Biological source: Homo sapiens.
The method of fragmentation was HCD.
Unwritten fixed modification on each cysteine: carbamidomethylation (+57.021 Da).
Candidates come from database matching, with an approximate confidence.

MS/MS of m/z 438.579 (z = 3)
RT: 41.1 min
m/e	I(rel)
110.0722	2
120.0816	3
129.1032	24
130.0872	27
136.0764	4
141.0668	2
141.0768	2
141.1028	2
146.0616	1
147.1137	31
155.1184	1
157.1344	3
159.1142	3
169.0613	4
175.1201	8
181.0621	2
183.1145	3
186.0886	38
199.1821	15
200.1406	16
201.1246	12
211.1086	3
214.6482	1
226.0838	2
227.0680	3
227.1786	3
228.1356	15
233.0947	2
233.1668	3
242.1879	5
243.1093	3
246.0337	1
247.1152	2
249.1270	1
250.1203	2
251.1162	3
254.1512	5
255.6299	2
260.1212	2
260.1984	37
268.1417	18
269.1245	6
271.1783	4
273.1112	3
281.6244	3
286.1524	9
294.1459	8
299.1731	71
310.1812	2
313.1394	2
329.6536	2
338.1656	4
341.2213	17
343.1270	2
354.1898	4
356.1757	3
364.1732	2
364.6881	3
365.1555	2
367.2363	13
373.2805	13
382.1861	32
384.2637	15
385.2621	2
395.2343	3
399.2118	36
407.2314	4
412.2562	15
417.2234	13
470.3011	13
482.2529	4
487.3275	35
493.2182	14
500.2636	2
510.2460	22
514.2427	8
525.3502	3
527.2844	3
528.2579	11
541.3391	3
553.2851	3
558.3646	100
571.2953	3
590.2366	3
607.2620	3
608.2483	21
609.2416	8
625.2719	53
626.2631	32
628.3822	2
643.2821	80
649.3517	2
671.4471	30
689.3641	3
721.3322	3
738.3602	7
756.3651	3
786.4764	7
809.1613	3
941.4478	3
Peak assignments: 147.1137 y1 +K | 260.1984 y2 +I | 373.2805 y3 +L | 487.3275 y4 +N | 558.3646 y5 +A | 671.4471 y6 +L | 786.4764 y7 +D | 286.1524 b2 +Q[Deamidated]R | 528.2579 b4 +NQ | 643.2821 b5 +D | 756.3651 b6 +L | 941.4478 b8 +AN | 129.1032 y1-H2O | 130.0872 y1-NH3 | 242.1879 y2-H2O | 470.3011 y4-NH3 | 541.3391 y5-NH3 | 268.1417 b2-H2O | 269.1245 b2-NH3 | 382.1861 b3-H2O | 510.2460 b4-H2O | 625.2719 b5-H2O | 313.1394 b5-H2O++ | 738.3602 b6-H2O | 500.2636 a4 | 186.0886 AN internal | 199.1821 LI-CO internal | 200.1406 NL-CO internal | 227.1786 LI internal | 228.1356 NL internal | 243.1093 NQ internal | 299.1731 LAN internal | 341.2213 NLI internal | 399.2118 RNQ internal | 412.2562 LANL internal | 514.2427 RNQD internal
Hits:
  Q[Deamidated]RNQDLANLIK (prob. 0.99)
Mods: deamidation on Q1
Chemical formula: C55H96N18O19
Cleavages seen: 8 of 10
Source protein: Sciellin (SCEL, O95171)
Position in protein: 503-513
Protein's organism: Homo sapiens
Neutral mass: 1312.715 Da